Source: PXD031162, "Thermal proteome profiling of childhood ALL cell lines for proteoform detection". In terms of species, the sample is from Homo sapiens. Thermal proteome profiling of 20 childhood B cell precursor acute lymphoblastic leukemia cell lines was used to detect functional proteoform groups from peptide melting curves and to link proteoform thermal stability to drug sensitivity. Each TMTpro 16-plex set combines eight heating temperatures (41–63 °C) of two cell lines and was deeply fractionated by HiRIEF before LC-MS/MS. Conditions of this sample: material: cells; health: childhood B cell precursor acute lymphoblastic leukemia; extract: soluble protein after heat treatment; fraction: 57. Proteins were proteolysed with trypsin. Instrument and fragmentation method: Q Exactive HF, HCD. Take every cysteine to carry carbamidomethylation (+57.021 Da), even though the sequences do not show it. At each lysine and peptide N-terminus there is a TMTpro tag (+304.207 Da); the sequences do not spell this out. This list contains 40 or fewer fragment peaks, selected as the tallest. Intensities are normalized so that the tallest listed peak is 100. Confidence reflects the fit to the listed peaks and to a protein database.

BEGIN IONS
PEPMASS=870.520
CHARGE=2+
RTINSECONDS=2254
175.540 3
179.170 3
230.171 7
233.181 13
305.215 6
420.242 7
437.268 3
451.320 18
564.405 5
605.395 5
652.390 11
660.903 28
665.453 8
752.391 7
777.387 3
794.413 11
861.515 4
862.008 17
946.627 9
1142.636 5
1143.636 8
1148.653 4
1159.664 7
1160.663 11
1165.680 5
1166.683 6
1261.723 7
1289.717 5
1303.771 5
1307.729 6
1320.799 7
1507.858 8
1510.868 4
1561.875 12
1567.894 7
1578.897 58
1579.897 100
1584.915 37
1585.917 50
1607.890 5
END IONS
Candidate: DW[+31.9898]RPAITIK - 90%
Molecular formula: C67[13C]14H132N16[15N]4O21; Share of listed intensity explained: 29%
Peak assignments:
y8++: 660.90
y1: 451.32
p-NH3++: 862.01
y8-NH3++: 652.39
b3: 794.41
y6: 946.63
y3: 665.45
b1: 420.24
a8: 1261.72
y8: 1320.80
tag ion: 305.22
b8: 1289.72
y2: 564.41
y8-NH3: 1303.77
p-H2O++: 861.52
b3-NH3: 777.39